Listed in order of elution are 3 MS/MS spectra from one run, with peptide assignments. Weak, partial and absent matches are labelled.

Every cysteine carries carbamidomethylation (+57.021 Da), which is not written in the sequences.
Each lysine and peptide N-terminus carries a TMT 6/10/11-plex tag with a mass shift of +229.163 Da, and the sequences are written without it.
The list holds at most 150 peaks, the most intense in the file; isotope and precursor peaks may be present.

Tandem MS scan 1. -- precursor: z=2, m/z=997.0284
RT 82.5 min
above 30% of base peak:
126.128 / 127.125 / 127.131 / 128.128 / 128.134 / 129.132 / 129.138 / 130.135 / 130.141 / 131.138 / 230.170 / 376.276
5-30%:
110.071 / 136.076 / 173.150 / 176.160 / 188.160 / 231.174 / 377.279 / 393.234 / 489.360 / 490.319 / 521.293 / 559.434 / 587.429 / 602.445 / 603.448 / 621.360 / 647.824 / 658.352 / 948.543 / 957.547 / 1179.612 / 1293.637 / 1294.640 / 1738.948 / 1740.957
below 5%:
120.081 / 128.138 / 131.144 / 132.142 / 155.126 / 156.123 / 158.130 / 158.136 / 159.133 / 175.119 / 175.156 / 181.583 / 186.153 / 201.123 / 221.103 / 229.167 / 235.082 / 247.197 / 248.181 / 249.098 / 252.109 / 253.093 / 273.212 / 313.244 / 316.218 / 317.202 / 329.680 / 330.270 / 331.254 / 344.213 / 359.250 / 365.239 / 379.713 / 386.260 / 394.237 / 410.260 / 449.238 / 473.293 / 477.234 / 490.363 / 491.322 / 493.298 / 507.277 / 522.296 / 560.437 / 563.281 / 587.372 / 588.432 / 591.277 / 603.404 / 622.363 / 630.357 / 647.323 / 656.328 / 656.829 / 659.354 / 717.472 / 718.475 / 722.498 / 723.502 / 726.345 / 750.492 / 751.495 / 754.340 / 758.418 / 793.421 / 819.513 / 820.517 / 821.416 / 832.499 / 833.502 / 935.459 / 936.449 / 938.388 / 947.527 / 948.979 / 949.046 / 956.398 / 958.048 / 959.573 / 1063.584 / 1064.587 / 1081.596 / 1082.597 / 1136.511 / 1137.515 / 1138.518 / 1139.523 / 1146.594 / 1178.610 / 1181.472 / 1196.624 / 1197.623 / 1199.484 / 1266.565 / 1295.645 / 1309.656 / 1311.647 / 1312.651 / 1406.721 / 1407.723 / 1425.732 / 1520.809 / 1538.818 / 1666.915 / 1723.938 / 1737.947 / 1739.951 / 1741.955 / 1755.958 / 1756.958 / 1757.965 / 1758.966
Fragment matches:
* 376.276 = y1
* 489.360 = y2
* 602.445 = y3
* 717.472 = y4
* 832.499 = y5
* 947.527 = y6
* 587.429 = b1
* 750.492 = b2
* 359.250 = y1-NH3
* 819.513 = b3-H3PO4
* 1063.584 = b5-H3PO4
* 1178.610 = b6-H3PO4
* 1293.637 = b7-H3PO4
* 647.323 = b7-H3PO4²⁺
* 1406.721 = b8-H3PO4
* 559.434 = a1
* 722.498 = a2
* 136.076 = Imm-Y
* 230.170 = whole tag
* 126.128 = reporter
* 127.125 = reporter
* 127.131 = reporter
* 128.128 = reporter
* 128.134 = reporter
* 128.138 = reporter
* 129.132 = reporter
* 129.138 = reporter
* 130.135 = reporter
* 130.141 = reporter
* 131.138 = reporter
* 131.144 = reporter
* 132.142 = reporter+i
* 231.174 = whole tag+i
* 377.279 = y1+i
* 490.363 = y2+i
* 560.437 = a1+i
* 588.432 = b1+i
* 603.448 = y3+i
* 718.475 = y4+i
* 723.502 = a2+i
* 751.495 = b2+i
* 820.517 = b3-H3PO4+i
* 833.502 = y5+i
* 1064.587 = b5-H3PO4+i
* 1407.723 = b8-H3PO4+i
Sequence: KYS(ph)EDDDIIK - 0.99
Explained intensity: 69%; Order not fixed by the main ion series: S3-E4

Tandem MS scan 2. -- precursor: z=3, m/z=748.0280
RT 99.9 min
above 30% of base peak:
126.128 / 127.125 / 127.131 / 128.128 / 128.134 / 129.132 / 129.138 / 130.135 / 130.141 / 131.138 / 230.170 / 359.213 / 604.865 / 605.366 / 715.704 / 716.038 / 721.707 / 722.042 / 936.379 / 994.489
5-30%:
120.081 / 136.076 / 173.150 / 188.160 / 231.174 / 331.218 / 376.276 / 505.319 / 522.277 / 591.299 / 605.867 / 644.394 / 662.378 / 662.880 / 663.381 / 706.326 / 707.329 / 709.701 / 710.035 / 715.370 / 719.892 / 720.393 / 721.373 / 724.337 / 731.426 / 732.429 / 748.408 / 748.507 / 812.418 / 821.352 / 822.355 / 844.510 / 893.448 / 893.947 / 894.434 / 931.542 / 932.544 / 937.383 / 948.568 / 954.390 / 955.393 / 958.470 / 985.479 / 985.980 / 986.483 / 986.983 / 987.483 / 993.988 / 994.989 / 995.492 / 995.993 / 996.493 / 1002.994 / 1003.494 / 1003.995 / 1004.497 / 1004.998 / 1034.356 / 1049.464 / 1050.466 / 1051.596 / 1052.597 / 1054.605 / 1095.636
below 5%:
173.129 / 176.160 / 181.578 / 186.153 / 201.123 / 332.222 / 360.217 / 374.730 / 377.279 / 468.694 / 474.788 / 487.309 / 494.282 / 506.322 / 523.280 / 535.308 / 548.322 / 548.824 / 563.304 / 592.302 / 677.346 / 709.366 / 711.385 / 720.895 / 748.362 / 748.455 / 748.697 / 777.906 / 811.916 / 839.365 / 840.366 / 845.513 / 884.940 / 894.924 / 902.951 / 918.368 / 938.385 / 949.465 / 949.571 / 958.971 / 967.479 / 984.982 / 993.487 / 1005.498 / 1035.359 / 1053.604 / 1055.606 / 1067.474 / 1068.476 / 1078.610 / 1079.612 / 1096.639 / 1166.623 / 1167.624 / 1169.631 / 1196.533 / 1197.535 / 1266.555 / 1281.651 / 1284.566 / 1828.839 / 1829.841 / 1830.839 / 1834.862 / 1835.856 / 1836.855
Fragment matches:
* 376.276 = y1
* 505.319 = y2
* 374.730 = y4²⁺
* 948.568 = y6
* 474.788 = y6²⁺
* 1095.636 = y7
* 548.322 = y7²⁺
* 604.865 = y8²⁺
* 662.378 = y9²⁺
* 719.892 = y10²⁺
* 359.213 = b1
* 522.277 = b2
* 1034.356 = b6
* 487.309 = y2-H2O
* 644.394 = y3-NH3
* 731.426 = y4-NH3
* 844.510 = y5-NH3
* 931.542 = y6-NH3
* 1078.610 = y7-NH3
* 711.385 = y10-NH3²⁺
* 811.916 = y12-H3PO4²⁺
* 893.448 = y13-H3PO4²⁺
* 591.299 = b3-H3PO4
* 706.326 = b4-H3PO4
* 821.352 = b5-H3PO4
* 936.379 = b6-H3PO4
* 1049.464 = b7-H3PO4
* 1196.533 = b8-H3PO4
* 494.282 = a2
* 715.370 = prec-H3PO4³⁺
* 173.129 = SL-CO internal
* 201.123 = SL internal
* 120.081 = Imm-F
* 136.076 = Imm-Y
* 230.170 = whole tag
* 126.128 = reporter
* 127.125 = reporter
* 127.131 = reporter
* 128.128 = reporter
* 128.134 = reporter
* 129.132 = reporter
* 129.138 = reporter
* 130.135 = reporter
* 130.141 = reporter
* 131.138 = reporter
* 231.174 = whole tag+i
* 360.217 = b1+i
* 377.279 = y1+i
* 506.322 = y2+i
* 523.280 = b2+i
* 548.824 = y7²⁺+i
* 592.302 = b3-H3PO4+i
* 605.366 = y8²⁺+i
* 605.867 = y8²⁺+2i
* 662.880 = y9²⁺+i
* 663.381 = y9²⁺+2i
* 707.329 = b4-H3PO4+i
* 720.393 = y10²⁺+i
* 720.895 = y10²⁺+2i
* 732.429 = y4-NH3+i
* 822.355 = b5-H3PO4+i
* 845.513 = y5-NH3+i
* 932.544 = y6-NH3+i
* 937.383 = b6-H3PO4+i
* 938.385 = b6-H3PO4+2i
* 949.571 = y6+i
* 1035.359 = b6+i
* 1050.466 = b7-H3PO4+i
* 1079.612 = y7-NH3+i
* 1096.639 = y7+i
* 1197.535 = b8-H3PO4+i
Sequence: EYS(ph)DDDLFSLSREK - 0.99
Explained intensity: 58%; Order not fixed by the main ion series: S3-D4, S9-L10, S11-R12

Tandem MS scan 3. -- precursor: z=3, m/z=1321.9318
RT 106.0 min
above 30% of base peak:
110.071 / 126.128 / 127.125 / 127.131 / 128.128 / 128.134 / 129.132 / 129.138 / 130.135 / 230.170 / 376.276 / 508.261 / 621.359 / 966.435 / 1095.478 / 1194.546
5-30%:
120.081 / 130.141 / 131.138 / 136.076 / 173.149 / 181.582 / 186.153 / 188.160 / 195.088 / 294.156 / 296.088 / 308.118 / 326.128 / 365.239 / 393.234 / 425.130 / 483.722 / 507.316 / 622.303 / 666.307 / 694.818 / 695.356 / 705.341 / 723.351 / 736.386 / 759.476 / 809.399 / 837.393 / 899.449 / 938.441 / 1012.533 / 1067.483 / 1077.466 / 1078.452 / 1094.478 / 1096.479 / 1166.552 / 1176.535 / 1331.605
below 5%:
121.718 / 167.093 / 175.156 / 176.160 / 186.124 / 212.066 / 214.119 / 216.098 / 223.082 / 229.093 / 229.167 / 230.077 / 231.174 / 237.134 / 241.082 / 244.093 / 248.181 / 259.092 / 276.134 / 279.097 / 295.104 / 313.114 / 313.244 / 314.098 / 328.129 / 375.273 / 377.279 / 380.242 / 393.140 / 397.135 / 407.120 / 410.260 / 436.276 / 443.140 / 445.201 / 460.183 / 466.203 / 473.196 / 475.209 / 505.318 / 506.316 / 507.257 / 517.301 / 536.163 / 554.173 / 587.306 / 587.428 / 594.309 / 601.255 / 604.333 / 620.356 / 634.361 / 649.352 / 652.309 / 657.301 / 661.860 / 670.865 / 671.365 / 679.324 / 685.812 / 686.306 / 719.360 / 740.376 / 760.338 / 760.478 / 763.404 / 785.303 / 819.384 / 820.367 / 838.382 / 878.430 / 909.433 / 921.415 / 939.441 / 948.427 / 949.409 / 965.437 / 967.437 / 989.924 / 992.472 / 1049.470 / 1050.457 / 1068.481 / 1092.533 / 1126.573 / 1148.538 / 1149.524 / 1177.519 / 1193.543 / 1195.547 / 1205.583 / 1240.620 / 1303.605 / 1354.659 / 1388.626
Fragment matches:
* 376.276 = y1
* 505.318 = y2
* 634.361 = y3
* 763.404 = y4
* 878.430 = y5
* 992.472 = y6
* 1205.583 = y8
* 587.428 = b1
* 759.476 = b3
* 380.242 = b3²⁺
* 136.076 = Imm-Y
* 230.170 = whole tag
* 126.128 = reporter
* 127.125 = reporter
* 127.131 = reporter
* 128.128 = reporter
* 128.134 = reporter
* 129.132 = reporter
* 129.138 = reporter
* 130.135 = reporter
* 130.141 = reporter
* 131.138 = reporter
* 231.174 = whole tag+i
* 377.279 = y1+i
* 760.478 = b3+i
Sequence: KGDNTS(ph)LS(ph)DM(ox)EEEYVNVNVNVNDEEEK - 0.15; KGDNT(ph)SLS(ph)DM(ox)EEEYVNVNVNVNDEEEK - 0.15; KGDNT(ph)S(ph)LSDM(ox)EEEYVNVNVNVNDEEEK - 0.10; KGDNTSLS(ph)DM(ox)EEEY(ph)VNVNVNVNDEEEK - 0.05

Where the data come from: This sample is of Plasmodium falciparum 3D7 origin. The study examines the role of the calcium-dependent phosphatase PP7 in asexual blood-stage Plasmodium falciparum using a rapamycin-inducible DiCre gene disruption line. Schizonts from vehicle (DMSO) and rapamycin-treated PP7-HA:loxP parasites (five replicates each) were pooled into one TMT10plex set for phosphoproteomics, so each run mixes both conditions. Conditions of this sample: strain: 3D7 DiCre PP7-HA:loxP; material: schizonts (saponin-lysed parasite pellet); medium: RPMI 1640 with Albumax II in human erythrocytes; extract: SMOAC phosphopeptide enrichment, basic reversed-phase fractionation; tmt channels: vehicle (DMSO) vs rapamycin-induced PP7 disruption, 5 each; fraction: fraction 4. The protease here was trypsin. Instrument: Orbitrap Eclipse; fragmentation: HCD.